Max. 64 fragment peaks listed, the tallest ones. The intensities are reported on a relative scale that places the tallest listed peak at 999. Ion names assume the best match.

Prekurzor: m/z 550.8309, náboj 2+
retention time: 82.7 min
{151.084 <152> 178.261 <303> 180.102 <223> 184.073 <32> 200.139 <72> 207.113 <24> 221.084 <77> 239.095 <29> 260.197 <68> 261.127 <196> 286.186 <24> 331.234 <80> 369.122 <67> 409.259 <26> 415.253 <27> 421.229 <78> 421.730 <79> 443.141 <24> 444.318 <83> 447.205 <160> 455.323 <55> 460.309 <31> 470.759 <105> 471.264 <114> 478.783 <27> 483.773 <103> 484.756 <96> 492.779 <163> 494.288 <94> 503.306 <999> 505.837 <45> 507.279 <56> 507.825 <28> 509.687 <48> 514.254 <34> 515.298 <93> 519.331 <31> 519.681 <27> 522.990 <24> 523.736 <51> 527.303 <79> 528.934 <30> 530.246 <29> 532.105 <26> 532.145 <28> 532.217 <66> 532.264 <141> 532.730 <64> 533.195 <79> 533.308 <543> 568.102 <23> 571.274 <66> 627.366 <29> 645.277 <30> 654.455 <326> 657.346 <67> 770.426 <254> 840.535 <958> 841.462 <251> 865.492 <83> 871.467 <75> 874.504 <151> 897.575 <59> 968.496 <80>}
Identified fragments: 260.20 = y2, 331.23 = y3, 444.32 = y4, 654.46 = y6, 840.54 = y7, 494.29 = y8^2, 261.13 = b2, 447.21 = b3, 657.35 = b5, 770.43 = b6, 841.46 = b7
Matches:
#1 IM[+15.9949]WPIIAKL: very high, 99%
Molecular formula: C54H89N11O11S | Precursor mass error: +0.8 ppm | Bonds covered: 6 of 8 | From protein: Bifunctional coenzyme A synthase (COASY, Q13057) | Taxon: Homo sapiens | Measured neutral mass: 1099.647 Da | Stretches of unproven order: P4-I5, K8-L9

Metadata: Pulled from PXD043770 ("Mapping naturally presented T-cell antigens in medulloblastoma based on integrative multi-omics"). The sample analysed here came from Homo sapiens. The sample: material: brain tumor tissue; clinical group: medulloblastoma; extract: HLA class I immunoprecipitation (W6/32). No enzymatic digestion preceded the measurement of these peptides. Precursors were fragmented using CID; instrument: Orbitrap Fusion Lumos.